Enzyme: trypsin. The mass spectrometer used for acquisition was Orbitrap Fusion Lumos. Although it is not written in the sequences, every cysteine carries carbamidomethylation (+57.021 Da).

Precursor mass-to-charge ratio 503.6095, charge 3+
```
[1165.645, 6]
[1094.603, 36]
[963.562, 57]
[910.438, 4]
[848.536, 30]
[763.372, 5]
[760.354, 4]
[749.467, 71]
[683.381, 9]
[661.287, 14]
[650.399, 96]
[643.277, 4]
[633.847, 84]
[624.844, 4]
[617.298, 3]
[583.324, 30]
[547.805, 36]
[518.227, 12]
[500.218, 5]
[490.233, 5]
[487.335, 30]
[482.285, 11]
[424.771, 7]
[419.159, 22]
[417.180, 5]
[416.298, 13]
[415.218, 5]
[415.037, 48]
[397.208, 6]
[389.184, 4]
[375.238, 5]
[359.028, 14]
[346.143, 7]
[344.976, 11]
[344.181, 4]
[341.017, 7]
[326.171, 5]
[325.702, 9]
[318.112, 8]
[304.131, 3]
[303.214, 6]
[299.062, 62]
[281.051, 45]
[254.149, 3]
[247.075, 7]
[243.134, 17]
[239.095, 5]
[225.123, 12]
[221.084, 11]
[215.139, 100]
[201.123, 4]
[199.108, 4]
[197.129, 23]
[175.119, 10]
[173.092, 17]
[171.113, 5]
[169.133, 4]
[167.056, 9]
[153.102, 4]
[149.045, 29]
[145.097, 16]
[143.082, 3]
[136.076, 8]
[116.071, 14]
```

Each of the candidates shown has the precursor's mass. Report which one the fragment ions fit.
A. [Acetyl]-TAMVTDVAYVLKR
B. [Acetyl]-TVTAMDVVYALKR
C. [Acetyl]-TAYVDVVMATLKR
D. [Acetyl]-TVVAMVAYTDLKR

Option B. Matched b and y ions: 13 for A, 23 for B, 4 for C and 6 for D.

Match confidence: 85%
Assigned peaks: a1+ at 116.071, Imm-Y at 136.076, int TA-CO at 145.097, int TA at 173.092, y1+ at 175.119, int VT at 201.123, a2+ at 215.139, b2-H2O+ at 225.123, b2+ at 243.134, int MD at 247.075, y2+ at 303.214, int TAM at 304.131, int AMD at 318.112, y5++ at 325.702, b3-H2O+ at 326.171, b3+ at 344.181, int MDV at 346.143, y6++ at 375.238, b4-H2O+ at 397.208, b4+ at 415.218, y3+ at 416.298, int AMDV at 417.180, int TAMD at 419.159, y7++ at 424.771, y8++ at 482.285, y4+ at 487.335, y9++ at 547.805, y10++ at 583.324, y11-H2O++ at 624.844, y11++ at 633.847, b6-H2O+ at 643.277, y5+ at 650.399, b6+ at 661.287, y12++ at 683.381, y6+ at 749.467, b7+ at 760.354, y7+ at 848.536, y8+ at 963.562, y9+ at 1094.603, y10+ at 1165.645